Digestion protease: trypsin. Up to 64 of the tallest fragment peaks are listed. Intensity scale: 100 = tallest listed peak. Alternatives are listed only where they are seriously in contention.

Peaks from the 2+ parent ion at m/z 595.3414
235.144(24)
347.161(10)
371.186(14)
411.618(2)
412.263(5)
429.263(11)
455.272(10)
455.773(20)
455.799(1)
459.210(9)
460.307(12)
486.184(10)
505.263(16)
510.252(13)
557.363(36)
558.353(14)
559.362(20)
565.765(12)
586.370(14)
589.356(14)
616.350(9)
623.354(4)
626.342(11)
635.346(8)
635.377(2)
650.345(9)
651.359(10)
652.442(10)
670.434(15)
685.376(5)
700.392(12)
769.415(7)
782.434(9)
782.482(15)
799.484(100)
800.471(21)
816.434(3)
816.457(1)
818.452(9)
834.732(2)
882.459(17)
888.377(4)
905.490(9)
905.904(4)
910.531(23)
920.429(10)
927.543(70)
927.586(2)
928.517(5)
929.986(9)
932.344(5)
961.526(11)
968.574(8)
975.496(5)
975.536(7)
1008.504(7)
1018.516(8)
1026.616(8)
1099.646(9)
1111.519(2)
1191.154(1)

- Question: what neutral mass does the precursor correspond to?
  1188.668 Da, obtained as 2 × (m/z − 1.00728).

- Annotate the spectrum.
  y4 (460.307), y5 (557.363), y6 (670.434), y7 (799.484), y8 (927.543), y9 (1026.616), y6-18 (652.442), y8-17 (910.531), y8-18^2 (455.272), y8-17^2 (455.773), a2 (235.144)

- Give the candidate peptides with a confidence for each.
  YVQEIPSILK [0.99]